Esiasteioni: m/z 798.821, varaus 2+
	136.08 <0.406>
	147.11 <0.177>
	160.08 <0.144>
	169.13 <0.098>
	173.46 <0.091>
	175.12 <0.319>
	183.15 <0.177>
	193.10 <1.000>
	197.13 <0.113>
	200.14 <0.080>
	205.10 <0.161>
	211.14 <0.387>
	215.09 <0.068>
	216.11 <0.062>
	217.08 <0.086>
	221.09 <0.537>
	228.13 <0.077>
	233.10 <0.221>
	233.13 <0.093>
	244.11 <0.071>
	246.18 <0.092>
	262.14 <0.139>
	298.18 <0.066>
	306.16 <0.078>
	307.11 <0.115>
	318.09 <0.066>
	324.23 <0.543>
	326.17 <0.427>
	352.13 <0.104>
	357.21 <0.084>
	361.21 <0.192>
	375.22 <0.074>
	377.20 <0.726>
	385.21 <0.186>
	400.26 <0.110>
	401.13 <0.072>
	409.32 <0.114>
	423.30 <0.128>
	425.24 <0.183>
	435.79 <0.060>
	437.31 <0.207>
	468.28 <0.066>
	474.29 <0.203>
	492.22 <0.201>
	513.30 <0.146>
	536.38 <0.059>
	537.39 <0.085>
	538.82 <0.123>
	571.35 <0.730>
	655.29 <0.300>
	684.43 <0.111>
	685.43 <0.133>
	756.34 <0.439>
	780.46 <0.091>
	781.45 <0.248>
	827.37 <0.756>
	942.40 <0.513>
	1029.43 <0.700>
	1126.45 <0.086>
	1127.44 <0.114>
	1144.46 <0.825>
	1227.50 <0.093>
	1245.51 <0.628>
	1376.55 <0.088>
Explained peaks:
193.10: a2
1144.46: y10
827.37: y7
377.20: y3
1029.43: y9
1245.51: y11
221.09: b2
942.40: y8
756.34: y6
136.08: Y immonium
175.12: y1
655.29: y5
233.10: internal-MT
492.22: y4
205.10: internal-MT-CO
1127.44: y10-NH3
352.13: b3
1227.50: y11-H2O
1376.55: y12
217.08: internal-TN[Deamidated]
1126.45: y10-H2O
306.16: y2
215.09: internal-MT-H2O
318.09: internal-N[Deamidated]SD
Putative peptide: GYMTN[Deamidated]SDATYDAMR (very strong)
PTMs: deamidation on N5 | Intensity explained: 57% | Bonds covered: 12 of 13 | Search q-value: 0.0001 | Protein: Lipoprotein (HMPREF0397_0888, D5RCF3) | Species: Fusobacterium nucleatum | Precursor neutral mass: 1595.627 Da

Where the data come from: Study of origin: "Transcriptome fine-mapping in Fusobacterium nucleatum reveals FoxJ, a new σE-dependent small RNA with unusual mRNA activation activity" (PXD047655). The sample originates from Fusobacterium nucleatum subsp. nucleatum ATCC 23726. The sample: strain: ATCC 23726; material: cells; genome: NZ_CP028109.1. Proteolysis: trypsin. Measured on Orbitrap Fusion (HCD).